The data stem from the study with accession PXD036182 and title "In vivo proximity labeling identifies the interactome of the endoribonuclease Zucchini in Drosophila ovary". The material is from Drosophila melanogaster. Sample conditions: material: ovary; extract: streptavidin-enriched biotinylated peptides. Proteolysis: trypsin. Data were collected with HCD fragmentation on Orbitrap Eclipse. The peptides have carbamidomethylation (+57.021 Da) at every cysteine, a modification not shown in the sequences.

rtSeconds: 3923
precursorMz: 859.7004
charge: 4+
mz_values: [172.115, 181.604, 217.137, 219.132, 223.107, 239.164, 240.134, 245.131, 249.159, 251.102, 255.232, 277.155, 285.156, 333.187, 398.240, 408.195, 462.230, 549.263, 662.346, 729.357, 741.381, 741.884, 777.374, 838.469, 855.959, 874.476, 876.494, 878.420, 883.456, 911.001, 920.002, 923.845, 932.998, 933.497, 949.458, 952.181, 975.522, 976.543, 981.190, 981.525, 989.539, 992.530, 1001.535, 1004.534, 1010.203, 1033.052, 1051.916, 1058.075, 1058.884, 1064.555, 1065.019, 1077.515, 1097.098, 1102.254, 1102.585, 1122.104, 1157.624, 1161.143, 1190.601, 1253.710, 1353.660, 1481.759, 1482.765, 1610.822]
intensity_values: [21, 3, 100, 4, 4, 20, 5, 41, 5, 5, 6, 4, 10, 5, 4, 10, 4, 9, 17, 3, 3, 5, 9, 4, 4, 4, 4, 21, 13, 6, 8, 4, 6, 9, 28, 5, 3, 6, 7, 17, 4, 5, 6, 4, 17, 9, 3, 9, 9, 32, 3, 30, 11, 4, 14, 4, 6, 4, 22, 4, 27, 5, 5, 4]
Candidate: MLYSSSFDALKKSLVGVQKYIQATDLSEASR
Estimated probability: 99%
Other candidates: n/a
Mods: none; Chemical formula: C152H247N39O49S; Precursor mass error: -0.9 ppm; Bond coverage: 23 of 30; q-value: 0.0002; Taxon: Drosophila melanogaster; Order not shown by the fragments: S6-L10, G16-Q18, S30-R31
Labelled peaks: 333.187 = y3 | 462.230 = y4 | 549.263 = y5 | 662.346 = y6 | 777.374 = y7 | 878.420 = y8 | 949.458 = y9 | 1077.515 = y10 | 1190.601 = y11 | 1353.660 = y12 | 1481.759 = y13 | 741.381 = y13++ | 883.456 = y16++ | 932.998 = y17++ | 989.539 = y18++ | 1033.052 = y19++ | 1097.098 = y20++ | 1161.143 = y21++ | 952.181 = y26+++ | 981.190 = y27+++ | 1010.203 = y28+++ | 1064.555 = y29+++ | 1102.254 = y30+++ | 245.131 = b2 | 408.195 = b3 | 1058.884 = b29+++ | 223.107 = y4-NH3++ | 217.137 = a2 | 249.159 = internal LY-CO | 251.102 = internal YS | 277.155 = internal LY | 285.156 = internal GVQ | 741.884 = y13++ isotope | 933.497 = y17++ isotope | 981.525 = y27+++ isotope | 1482.765 = y13 isotope